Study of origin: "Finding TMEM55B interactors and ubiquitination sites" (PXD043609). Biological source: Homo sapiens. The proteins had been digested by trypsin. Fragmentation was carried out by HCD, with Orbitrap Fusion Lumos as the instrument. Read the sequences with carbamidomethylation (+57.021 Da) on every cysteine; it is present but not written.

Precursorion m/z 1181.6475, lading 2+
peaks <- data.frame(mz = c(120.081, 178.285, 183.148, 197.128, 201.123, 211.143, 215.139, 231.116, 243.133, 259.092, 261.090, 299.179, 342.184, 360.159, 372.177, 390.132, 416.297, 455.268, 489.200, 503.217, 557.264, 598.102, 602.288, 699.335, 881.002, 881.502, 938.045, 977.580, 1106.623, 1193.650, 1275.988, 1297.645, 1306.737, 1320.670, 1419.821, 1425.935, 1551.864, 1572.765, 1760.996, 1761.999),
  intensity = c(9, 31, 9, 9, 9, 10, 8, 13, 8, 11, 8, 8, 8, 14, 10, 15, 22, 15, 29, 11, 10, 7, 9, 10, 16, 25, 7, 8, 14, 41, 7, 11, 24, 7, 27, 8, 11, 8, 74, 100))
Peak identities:
m/z 120.081: immonium F
m/z 183.148: int(LP-CO)
m/z 201.123: int(LS)
m/z 211.143: int(LP)
m/z 215.139: int(EL-CO)
m/z 231.116: b2
m/z 243.133: int(EL)
m/z 259.092: int(EE)
m/z 261.090: int(ME)
m/z 342.184: int(PLM)
m/z 360.159: b3
m/z 372.177: int(EEL)
m/z 390.132: int(MEE)
m/z 416.297: y3
m/z 455.268: int(LPLM)
m/z 489.200: b4
m/z 503.217: int(MEEL)
m/z 602.288: b5
m/z 699.335: b6
m/z 881.002: y15++
m/z 881.502: y15++ isotope
m/z 977.580: y8
m/z 1106.623: y9
m/z 1193.650: y10
m/z 1306.737: y11
m/z 1419.821: y12
m/z 1760.996: y15
m/z 1761.999: y15 isotope
Putative peptide: VMEELPLMLLSEFSLVDKLR
How sure: 99%
Lower-ranked matches: none
PTMs: none
Chemical formula: C107H180N24O31S2
Calculated mass: 2361.2688 Da
Matched intensity: 82%
Protein match: E3 ubiquitin-protein ligase RNF213 (RNF213, Q63HN8)
Position in protein: 1760-1779
Neutral mass: 2361.280 Da
Order not fixed by the main ion series: V1-M2, L7-M8, F13-D17, K18-R20